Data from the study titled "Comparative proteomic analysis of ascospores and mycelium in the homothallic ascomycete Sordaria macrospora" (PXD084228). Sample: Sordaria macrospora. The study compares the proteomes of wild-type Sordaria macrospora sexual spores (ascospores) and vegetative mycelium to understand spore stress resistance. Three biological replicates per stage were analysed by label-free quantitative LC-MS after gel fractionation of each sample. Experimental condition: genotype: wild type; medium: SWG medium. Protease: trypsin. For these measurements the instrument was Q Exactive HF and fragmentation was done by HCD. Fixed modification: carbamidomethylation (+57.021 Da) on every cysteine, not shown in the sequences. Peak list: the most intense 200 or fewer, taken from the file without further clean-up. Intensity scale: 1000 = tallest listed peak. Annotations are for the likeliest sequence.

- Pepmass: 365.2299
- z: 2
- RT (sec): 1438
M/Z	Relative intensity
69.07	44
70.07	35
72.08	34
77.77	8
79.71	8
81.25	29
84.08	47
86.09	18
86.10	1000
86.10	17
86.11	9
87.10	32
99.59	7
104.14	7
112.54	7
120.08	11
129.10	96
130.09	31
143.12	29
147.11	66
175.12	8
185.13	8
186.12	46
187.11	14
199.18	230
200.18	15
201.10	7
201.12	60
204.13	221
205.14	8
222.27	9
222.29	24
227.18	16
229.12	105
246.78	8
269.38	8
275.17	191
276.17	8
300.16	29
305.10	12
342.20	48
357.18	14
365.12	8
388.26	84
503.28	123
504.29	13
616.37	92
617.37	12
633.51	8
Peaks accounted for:
147.11 y1
204.13 y2
275.17 y3
388.26 y4
503.28 y5
616.37 y6
227.18 b2
342.20 b3
129.10 y1-H2O
130.09 y1-NH3
186.12 y2-H2O
187.11 y2-NH3
199.18 a2
185.13 internal LA
201.12 internal LD-CO
229.12 internal LD
300.16 internal DLA
357.18 internal DLAG
84.08 Imm-K-NH3
86.10 Imm-L/I
87.10 Imm-L/I iso1
200.18 a2 iso1
205.14 y2 iso1
276.17 y3 iso1
504.29 y5 iso1
617.37 y6 iso1
Rank 1: ILDLAGK (very strong, 99%)
PTMs: none
Calculated monoisotopic mass: 728.4432 Da
Mass error: +2.7 ppm
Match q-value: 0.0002
From protein: ATP-dependent RNA helicase DHH1 (SMACR_06365, A0A8S8ZH69)
Neutral mass: 728.445 Da
Order taken from the database: none